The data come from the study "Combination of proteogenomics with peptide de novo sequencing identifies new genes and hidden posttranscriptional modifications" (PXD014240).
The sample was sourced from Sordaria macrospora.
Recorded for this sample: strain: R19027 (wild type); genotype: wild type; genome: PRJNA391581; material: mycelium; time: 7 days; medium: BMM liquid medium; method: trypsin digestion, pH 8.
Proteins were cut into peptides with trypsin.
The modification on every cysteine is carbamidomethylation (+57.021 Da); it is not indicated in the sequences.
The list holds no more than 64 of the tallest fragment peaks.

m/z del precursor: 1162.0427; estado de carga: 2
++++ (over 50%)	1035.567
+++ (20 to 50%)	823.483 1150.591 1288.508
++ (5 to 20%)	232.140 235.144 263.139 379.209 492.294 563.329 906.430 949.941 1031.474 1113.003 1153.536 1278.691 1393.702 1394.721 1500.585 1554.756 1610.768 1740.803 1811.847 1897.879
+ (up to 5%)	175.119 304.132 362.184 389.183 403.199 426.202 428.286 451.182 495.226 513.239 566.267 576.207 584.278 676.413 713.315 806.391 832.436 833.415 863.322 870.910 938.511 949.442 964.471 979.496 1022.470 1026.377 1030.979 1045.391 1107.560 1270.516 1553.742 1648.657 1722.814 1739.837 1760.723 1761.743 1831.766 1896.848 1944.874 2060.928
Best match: VYYSAEGCDKDPDFIAIFGR
Estimated probability: 99%
Modified residues: only the fixed ones
Precursor error: +3.5 ppm
Matched intensity: 74%
Bond coverage: 18 of 19
Source protein: Uncharacterized protein (SMACR_05495, A0A8S8ZTU5)
Organism: Sordaria macrospora
Observed mass: 2322.071 Da
Termini: one end was not made by the enzyme
Order not fixed by the main ion series: V1-Y2
Ion assignments:
175.119	y1
232.140	y2
235.144	a2
263.139	b2
362.184	y3-NH3
379.209	y3
426.202	b3
451.182	int(YSAE)
492.294	y4
495.226	b4-H2O
513.239	b4
563.329	y5
566.267	b5-H2O
584.278	b5
676.413	y6
713.315	b6
823.483	y7
938.511	y8
949.442	y17++
1022.470	y18-NH3++
1030.979	y18++
1035.567	y9
1045.391	b9
1150.591	y10
1153.536	p-NH3++
1270.516	b11-H2O
1278.691	y11
1288.508	b11
1393.702	y12
1500.585	b13
1553.742	y13
1610.768	y14
1831.766	b16
1897.879	y17
1944.874	b17
2060.928	y18